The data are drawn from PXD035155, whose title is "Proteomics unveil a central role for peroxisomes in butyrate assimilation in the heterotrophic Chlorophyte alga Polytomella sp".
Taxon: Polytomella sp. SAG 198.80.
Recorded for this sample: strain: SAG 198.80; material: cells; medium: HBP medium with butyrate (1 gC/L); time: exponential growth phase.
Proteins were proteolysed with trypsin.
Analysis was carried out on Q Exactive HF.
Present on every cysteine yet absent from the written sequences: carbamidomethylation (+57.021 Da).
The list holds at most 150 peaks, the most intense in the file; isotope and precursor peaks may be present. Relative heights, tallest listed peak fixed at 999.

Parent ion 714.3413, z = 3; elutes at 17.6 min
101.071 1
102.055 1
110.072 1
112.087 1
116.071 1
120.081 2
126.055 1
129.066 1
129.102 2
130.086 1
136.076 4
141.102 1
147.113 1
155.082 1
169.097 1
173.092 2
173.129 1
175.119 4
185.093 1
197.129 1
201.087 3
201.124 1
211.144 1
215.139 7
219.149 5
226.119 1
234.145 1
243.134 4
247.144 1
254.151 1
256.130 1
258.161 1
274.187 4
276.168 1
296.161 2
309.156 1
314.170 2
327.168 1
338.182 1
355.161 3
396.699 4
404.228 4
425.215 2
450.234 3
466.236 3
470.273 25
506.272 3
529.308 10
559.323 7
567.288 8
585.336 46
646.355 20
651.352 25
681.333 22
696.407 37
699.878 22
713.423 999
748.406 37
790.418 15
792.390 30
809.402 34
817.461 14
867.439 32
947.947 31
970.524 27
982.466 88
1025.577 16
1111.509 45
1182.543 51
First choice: VFDTTLRDGEQSPGATMTSK
Confidence: 90%
Not ruled out: none
Formula: C89H145N25O34S
Intensity explained: 5%
Bond coverage: 6 of 19
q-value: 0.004
Neutral mass: 2140.002 Da
Ions assigned: y1+ (147.113) | y2+ (234.145) | y4+ (466.236) | y5+ (567.288) | y8+ (792.390) | y8++ (396.699) | y18++ (947.947) | b2+ (247.144) | y1-H2O+ (129.102) | y1-NH3+ (130.086) | a2+ (219.149) | immonium Q (101.071) | immonium E (102.055) | immonium R-NH3 (112.087) | immonium F (120.081)